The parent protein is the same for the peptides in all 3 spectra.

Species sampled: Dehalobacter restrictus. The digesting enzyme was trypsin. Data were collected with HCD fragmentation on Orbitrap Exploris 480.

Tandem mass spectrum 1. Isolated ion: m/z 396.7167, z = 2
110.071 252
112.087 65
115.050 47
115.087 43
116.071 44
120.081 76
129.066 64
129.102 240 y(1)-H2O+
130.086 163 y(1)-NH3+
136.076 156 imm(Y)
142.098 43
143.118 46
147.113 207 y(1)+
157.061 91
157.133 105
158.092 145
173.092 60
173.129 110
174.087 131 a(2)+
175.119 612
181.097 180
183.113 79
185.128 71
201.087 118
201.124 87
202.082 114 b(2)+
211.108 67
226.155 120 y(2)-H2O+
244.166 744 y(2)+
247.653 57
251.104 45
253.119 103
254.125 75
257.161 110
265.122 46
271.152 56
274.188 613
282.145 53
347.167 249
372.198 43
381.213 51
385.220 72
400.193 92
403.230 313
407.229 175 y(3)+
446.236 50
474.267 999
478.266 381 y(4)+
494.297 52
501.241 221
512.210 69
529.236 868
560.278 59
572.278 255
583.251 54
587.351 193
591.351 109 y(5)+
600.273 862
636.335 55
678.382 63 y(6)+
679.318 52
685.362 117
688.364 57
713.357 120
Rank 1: NSIAYPK
How sure: 99%
Alternatives: -

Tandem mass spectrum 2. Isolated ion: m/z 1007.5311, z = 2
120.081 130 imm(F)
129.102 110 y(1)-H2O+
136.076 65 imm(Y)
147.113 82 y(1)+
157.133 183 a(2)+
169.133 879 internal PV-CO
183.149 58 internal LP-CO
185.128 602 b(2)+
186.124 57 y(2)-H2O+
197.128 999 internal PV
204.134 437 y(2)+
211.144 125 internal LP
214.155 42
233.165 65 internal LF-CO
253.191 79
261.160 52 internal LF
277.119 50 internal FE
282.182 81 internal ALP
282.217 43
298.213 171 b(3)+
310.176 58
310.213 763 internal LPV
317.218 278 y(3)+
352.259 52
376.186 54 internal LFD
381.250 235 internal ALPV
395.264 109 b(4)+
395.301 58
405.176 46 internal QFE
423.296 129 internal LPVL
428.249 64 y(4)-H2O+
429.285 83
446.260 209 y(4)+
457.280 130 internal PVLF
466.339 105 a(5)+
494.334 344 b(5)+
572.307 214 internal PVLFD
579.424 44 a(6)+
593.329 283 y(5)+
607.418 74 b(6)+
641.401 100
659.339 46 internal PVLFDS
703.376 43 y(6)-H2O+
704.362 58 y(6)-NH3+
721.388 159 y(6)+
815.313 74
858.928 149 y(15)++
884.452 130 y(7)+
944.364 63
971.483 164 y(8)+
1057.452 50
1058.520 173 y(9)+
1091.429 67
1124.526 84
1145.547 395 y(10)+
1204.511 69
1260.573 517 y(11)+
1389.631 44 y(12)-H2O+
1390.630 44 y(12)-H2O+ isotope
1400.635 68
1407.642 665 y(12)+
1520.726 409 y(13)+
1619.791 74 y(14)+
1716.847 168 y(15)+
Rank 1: LALPVLFDSSSYQFEIGK
How sure: 99%
Alternatives: -

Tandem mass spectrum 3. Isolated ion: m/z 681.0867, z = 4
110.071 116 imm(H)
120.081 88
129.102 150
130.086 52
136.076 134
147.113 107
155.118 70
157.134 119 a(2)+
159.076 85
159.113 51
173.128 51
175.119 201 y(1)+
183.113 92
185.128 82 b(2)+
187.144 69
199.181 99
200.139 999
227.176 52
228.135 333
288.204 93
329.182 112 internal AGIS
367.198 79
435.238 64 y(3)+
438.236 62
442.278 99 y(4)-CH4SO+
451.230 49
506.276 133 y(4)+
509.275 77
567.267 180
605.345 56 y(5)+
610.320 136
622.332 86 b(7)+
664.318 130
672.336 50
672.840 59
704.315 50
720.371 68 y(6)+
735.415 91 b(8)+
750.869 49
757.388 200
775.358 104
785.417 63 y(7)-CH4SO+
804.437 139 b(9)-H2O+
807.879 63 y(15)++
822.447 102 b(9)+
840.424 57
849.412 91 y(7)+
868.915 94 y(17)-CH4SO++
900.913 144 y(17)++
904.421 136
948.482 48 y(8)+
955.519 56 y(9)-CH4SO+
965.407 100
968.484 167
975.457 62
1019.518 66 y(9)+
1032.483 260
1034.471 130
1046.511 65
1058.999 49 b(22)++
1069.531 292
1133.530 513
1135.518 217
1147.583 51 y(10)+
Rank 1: IAATHAGISVGEDGASHQAVEDVALM(ox)R
How sure: 99%
Alternatives: -

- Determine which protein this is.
  Transketolase family protein (GQ588_14210, A0A857DK10).

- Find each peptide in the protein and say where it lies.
  NSIAYPK (100-106), IAATHAGISVGEDGASHQAVEDVALMR (111-137), LALPVLFDSSSYQFEIGK (174-191).

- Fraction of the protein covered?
  Together they cover 52 out of 321 residues (16%).